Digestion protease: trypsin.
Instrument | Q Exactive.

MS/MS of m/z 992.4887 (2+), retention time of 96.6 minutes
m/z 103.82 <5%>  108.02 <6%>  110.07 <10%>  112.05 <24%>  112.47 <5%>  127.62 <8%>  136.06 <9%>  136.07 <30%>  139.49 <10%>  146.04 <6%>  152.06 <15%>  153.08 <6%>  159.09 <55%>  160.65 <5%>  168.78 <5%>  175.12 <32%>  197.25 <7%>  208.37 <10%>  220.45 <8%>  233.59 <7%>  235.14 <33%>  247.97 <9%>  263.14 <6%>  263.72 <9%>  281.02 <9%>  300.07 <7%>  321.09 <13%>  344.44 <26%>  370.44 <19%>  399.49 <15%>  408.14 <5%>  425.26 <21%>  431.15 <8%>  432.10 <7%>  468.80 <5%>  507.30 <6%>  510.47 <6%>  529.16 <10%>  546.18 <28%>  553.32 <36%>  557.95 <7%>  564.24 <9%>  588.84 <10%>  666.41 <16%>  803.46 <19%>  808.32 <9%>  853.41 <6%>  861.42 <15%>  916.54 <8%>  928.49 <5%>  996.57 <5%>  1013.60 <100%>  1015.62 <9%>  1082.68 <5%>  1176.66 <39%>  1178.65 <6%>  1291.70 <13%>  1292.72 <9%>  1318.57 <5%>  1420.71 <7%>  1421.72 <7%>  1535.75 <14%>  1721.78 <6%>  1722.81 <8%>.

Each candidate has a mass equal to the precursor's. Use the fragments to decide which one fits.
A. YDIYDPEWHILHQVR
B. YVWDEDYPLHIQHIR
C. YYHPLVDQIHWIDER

Final answer: B, YVWDEDYPLHIQHIR. In terms of matched b and y ions, the counts are 1 for A, 18 for B and 1 for C.

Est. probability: 0.99
Assigned peaks:
110.07,imm. H
136.07,imm. Y
159.09,imm. W
175.12,y1
235.14,a2
263.14,b2
408.14,internal-EDY
425.26,y3
431.15,internal-WDE
507.30,y8²⁺
546.18,internal-WDED
553.32,y4
564.24,b4
588.84,y9²⁺
666.41,y5
803.46,y6
808.32,b6
861.42,y13²⁺
916.54,y7
996.57,y8-NH3
1013.60,y8
1176.66,y9
1291.70,y10
1318.57,b10
1420.71,y11
1421.72,y11 isotope
1535.75,y12